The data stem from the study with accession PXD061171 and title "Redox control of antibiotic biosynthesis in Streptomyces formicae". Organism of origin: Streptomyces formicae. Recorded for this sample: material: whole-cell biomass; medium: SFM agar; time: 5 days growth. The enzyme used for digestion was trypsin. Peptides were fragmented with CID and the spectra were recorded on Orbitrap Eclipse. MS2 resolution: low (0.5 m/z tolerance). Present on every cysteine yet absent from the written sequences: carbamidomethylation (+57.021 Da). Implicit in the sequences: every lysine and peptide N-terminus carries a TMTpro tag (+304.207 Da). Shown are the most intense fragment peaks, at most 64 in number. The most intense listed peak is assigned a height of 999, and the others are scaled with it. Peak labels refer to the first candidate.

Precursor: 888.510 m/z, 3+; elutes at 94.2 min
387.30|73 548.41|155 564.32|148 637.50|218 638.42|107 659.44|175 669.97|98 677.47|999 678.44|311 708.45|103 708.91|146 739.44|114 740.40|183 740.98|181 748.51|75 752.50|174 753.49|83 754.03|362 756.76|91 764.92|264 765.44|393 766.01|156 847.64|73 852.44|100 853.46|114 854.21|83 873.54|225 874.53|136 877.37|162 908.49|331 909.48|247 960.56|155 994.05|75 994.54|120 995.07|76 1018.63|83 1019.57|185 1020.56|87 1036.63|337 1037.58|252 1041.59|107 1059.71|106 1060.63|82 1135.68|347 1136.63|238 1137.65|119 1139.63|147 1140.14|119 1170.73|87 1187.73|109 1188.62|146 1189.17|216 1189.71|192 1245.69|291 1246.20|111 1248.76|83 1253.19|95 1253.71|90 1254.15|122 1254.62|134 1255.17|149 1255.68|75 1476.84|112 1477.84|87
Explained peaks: y3 at 387.30, y5 at 637.50, y6 at 752.50, y8 at 908.49, y9 at 1036.63, y10 at 1135.68, y11 at 1248.76, y13 at 1476.84, y15^2 at 852.44, y18^2 at 994.54, b3 at 564.32, b4 at 677.47, b6 at 873.54, b7 at 960.56, b8 at 1059.71, b9 at 1187.73, b11^2 at 708.45, b12^2 at 764.92, b19^2 at 1139.63, b20^2 at 1188.62, b21^2 at 1245.69, y9-18 at 1018.63, y9-17 at 1019.57, b4-18 at 659.44, b9-17 at 1170.73, b8-18 or y19-18^2 at 1041.59, y5 isotope at 638.42, b4 isotope at 678.44, y6 isotope at 753.49, b6 isotope at 874.53, y8 isotope at 909.48, y9-17 isotope at 1020.56, y9 isotope at 1037.58, b8 isotope at 1060.63, y13 isotope at 1477.84
Candidate: SATIPVSVQNNLVQGVDHLVLR
Match probability: 99%
Alternatives: nothing close
PTMs: only the fixed ones; Molecular formula: C111[13C]7H200N32[15N]2O35; Intensity explained: 61%; Protein: Putative membrane protein (KY5_4048, A0A291QC33); Species: Streptomyces formicae; Neutral mass: 2662.508 Da; Order not shown by the fragments: S1-T3, P5-V6, G15-V16, H18-L19